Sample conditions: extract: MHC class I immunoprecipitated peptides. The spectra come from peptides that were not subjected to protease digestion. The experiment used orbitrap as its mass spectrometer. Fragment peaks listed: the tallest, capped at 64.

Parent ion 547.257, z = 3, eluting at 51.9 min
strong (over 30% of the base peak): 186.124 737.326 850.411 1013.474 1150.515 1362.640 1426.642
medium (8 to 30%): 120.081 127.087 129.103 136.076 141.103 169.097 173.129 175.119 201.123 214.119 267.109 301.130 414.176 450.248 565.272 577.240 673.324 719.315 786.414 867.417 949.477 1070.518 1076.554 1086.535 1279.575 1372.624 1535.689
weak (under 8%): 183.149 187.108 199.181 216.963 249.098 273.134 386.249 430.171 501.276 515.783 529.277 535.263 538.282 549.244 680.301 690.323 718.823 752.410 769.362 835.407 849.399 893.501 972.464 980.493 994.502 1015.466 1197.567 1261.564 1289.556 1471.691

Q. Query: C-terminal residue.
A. Arginine, written R.

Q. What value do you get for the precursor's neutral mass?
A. 1638.749 Da = 3 × (m/z − 1.00728).

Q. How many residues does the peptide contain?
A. Residue count: 13.

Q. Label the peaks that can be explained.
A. [(120.081, "Imm-F"), (136.076, "Imm-Y"), (175.119, "y1"), (186.124, "a2"), (214.119, "b2"), (249.098, "internal-EH-H2O"), (267.109, "internal-EH"), (273.134, "internal-HY-CO"), (301.130, "internal-HY"), (386.249, "y3-CH4SO"), (414.176, "internal-FEH"), (430.171, "internal-EHY"), (450.248, "y3"), (501.276, "y4-CH4SO"), (565.272, "y4"), (577.240, "internal-FEHY"), (673.324, "y6-CH4SO"), (680.301, "y5"), (719.315, "y6-H2O"), (737.326, "y6"), (786.414, "y7-CH4SO"), (850.411, "y7"), (949.477, "y8-CH4SO"), (1013.474, "y8"), (1086.535, "y9-CH4SO"), (1261.564, "y10-H2O"), (1279.575, "y10"), (1362.640, "y11-CH4SO"), (1426.642, "y11")]

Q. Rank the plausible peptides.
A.
#1 NVFEHYLGDDM[Oxidation]KR	very high

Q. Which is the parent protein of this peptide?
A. Dolichyl-diphosphooligosaccharide--protein glycosyltransferase subunit STT3B (STT3B, Q8TCJ2), residues 478 to 490.